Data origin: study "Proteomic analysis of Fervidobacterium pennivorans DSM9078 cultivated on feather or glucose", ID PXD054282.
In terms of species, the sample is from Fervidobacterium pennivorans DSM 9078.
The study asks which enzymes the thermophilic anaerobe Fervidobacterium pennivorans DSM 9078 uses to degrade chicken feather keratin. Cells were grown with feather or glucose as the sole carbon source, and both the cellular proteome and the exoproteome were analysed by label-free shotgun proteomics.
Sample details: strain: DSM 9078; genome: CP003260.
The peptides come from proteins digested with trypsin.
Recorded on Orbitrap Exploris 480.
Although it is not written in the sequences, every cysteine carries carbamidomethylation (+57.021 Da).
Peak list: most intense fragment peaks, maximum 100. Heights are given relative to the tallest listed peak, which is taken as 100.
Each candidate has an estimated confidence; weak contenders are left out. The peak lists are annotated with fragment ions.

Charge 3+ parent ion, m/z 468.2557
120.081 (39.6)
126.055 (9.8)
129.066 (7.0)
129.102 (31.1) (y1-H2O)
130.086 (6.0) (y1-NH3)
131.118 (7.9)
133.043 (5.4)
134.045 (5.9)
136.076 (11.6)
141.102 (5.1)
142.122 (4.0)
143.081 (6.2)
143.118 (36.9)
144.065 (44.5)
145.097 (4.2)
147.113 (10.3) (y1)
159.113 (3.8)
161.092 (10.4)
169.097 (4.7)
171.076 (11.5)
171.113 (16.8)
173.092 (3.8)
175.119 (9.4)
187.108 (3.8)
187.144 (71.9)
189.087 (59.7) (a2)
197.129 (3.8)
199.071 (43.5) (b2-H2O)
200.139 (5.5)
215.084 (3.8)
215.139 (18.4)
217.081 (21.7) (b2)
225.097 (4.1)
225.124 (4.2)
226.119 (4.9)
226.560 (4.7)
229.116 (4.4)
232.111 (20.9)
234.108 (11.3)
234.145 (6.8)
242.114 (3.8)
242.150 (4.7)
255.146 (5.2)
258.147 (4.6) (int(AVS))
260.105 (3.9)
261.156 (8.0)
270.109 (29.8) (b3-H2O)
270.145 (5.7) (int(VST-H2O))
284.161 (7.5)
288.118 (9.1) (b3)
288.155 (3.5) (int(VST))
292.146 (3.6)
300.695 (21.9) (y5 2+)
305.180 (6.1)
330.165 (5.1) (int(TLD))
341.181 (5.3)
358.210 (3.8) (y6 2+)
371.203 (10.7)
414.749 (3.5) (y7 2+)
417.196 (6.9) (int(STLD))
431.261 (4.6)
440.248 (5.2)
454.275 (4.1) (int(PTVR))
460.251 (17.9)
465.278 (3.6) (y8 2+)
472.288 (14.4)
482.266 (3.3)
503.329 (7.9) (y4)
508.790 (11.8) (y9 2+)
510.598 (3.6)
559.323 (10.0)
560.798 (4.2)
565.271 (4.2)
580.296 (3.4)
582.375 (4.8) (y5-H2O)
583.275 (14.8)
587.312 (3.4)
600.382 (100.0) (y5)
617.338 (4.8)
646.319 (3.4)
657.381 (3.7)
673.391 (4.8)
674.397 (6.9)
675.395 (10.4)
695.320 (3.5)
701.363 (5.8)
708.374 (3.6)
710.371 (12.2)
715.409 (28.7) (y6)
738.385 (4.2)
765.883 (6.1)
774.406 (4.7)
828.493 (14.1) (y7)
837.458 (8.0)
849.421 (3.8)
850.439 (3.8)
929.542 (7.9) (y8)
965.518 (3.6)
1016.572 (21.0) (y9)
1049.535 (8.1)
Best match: DTAVSTLDPTVRK
Certainty: 99%
Elemental formula: C59H103N17O22
Calculated mass: 1401.7464 Da
Precursor mass error: -0.8 ppm
Explained intensity: 41%
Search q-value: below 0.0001
From protein: ABC-type dipeptide transport system, periplasmic component (Ferpe_0409, H9UAK6)
Position in protein: 494-506
Organism: Fervidobacterium pennivorans
Measured neutral mass: 1401.745 Da
Termini: one end was not made by the enzyme